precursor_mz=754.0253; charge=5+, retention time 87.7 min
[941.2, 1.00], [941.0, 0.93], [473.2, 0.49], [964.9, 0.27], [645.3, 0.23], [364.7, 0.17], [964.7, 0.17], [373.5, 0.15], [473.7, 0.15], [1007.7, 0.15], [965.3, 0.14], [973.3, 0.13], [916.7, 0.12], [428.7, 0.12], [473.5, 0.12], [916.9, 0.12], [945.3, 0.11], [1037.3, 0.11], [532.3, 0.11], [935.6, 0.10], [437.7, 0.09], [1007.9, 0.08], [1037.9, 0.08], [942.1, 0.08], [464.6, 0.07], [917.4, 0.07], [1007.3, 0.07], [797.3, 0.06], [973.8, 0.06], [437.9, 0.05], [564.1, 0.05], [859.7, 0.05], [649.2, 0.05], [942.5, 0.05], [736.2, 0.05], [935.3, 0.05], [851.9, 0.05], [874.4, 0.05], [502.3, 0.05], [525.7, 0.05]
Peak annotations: 564.1 = y4, 916.9 = y12^2+, 1037.9 = y14^2+ +QI, 851.9 = y19^3+, 941.2 = y22^3+ +PGN, 964.9 = y23^3+ +A, 1007.7 = y24^3+ +Q, 532.3 = b3 +[TMTpro]-LGG, 645.3 = b4 +L, 874.4 = b6 +TQ, 945.3 = b7 +A, 473.2 = b7^2+, 797.3 = b14^2+
Sequence: [TMTpro]-LGGLTQAPGNPVLAVQINQDK[TMTpro]NFAFLEFR
Chance of being right: 90%
Modified residues: a TMTpro tag on the N-terminus and a TMTpro tag on K21; Precursor mass error: +1.0 ppm; Bond coverage: 10 of 28; Protein's organism: Homo sapiens; Observed mass: 3765.090 Da

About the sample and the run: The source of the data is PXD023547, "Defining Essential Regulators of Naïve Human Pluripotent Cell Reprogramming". The sample was sourced from Homo sapiens. The study identifies regulators of human primed-to-naïve pluripotent stem cell reprogramming using a genome-wide CRISPR screen. The mass spectrometry part uses qPLEX-RIME to compare chromatin-bound interactors of the PRC1.3 subunit PCGF3 in primed cells, primed cells after 48 hours in 5i/L/A reprogramming medium, naïve cells and primed cells lacking PCGF3/5, multiplexed with TMT 16-plex. Conditions of this sample: material: pluripotent stem cell chromatin; extract: anti-PCGF3+5 chromatin immunoprecipitation (RIME). The proteins had been digested by trypsin. For these measurements the instrument was Orbitrap Fusion Lumos and fragmentation was done by CID. MS2 resolution: low (0.5 m/z tolerance).